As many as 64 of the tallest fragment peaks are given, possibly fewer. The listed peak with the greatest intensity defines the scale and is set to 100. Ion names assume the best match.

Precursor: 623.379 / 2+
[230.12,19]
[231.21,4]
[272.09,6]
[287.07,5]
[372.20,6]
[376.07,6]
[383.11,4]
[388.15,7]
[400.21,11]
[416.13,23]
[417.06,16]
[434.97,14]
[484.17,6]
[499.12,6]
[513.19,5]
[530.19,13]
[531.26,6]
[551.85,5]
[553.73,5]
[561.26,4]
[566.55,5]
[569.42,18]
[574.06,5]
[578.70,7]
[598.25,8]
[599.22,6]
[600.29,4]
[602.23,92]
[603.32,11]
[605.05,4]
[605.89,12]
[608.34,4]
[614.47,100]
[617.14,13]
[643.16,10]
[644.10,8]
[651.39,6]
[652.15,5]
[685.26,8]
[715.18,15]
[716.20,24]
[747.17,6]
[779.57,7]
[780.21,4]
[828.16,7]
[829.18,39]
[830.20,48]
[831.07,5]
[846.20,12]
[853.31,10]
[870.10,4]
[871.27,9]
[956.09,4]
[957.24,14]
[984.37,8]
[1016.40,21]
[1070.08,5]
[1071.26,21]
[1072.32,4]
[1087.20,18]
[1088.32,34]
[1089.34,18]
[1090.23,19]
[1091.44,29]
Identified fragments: 561.26 is y4, 747.17 is y6 +VS, 846.20 is y7 +V, 287.07 is b1 +(tmt)-G, 400.21 is b2 +I, 499.12 is b3 +V, 598.25 is b4 +V, 685.26 is b5 +S, 871.27 is b6 +W, 984.37 is b7 +L, 1071.26 is b8 +S, 828.16 is y7-H2O, 829.18 is y7-NH3, 853.31 is b6-H2O, 372.20 is a2, 614.47 is prec-H2O²⁺, 1072.32 is b8 13C
Match: (tmt)-GIVVSWLSR
Posterior probability: 0.98
Not ruled out: none
Chemical formula: C55[13C]4H97N14[15N]O14 | Calculated monoisotopic mass: 1244.7444 Da | Share of listed intensity explained: 30% | Bond coverage: 8 of 8 | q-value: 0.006 | Organism: Mus musculus | Measured neutral mass: 1244.743 Da | Order taken from the database: none

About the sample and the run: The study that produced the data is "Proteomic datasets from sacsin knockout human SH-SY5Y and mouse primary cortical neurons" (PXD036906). Sample from Mus musculus. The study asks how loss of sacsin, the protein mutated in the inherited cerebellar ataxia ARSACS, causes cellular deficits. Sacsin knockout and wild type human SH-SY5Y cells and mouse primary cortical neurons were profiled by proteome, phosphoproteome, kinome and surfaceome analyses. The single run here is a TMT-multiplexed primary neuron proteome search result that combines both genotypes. Digestion was done with trypsin. Ions fragmented via CID. Expect fragment mass errors of up to 0.5 m/z.